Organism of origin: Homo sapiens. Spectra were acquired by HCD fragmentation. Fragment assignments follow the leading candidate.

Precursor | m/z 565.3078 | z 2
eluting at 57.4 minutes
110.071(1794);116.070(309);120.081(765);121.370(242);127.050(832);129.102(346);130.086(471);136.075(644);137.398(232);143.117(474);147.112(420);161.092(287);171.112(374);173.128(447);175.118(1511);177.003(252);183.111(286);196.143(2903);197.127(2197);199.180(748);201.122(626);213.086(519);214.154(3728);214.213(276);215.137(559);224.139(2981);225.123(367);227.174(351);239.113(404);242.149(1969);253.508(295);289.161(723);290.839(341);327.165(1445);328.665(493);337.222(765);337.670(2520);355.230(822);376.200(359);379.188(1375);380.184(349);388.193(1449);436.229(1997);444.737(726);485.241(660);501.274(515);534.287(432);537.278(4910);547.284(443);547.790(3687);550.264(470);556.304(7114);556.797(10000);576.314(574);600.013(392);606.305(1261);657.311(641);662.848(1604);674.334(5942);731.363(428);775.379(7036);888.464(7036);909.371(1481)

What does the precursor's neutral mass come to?
It is 1128.601 Da, since (m/z − 1.00728) × 2 gives that value.

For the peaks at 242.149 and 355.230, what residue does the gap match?
The separation is 113.081, consistent with leucine or isoleucine (L/I) at residue mass 113.084.

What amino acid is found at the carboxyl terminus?
R = arginine.

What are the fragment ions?
110.07: immonium H
120.08: immonium F
175.12: y1
197.13: int(LT-18)
199.18: int(LL-28)
214.15: a2
215.14: int(LT)
224.14: b2-18
225.12: b2-17
227.17: int(LL)
239.11: int(TH)
242.15: b2
289.16: y2
328.67: y5-18^2+
337.22: b3-18
337.67: y5^2+
355.23: b3
379.19: y6-18^2+
388.19: y6^2+
436.23: y3
444.74: y7^2+
501.27: y8^2+
537.28: y4
556.30: prec-18^2+
556.80: prec-17^2+
576.31: b5-17
657.31: y5-17
674.33: y5
775.38: y6
888.46: y7

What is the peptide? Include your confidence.
1) QLLTHTFNR [99%]

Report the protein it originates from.
Kinesin-like protein KIF1B (KIF1B, O60333), residues 1587 to 1595.

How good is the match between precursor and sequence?
The deviation from the calculated m/z of 565.3093 is -2.6 ppm.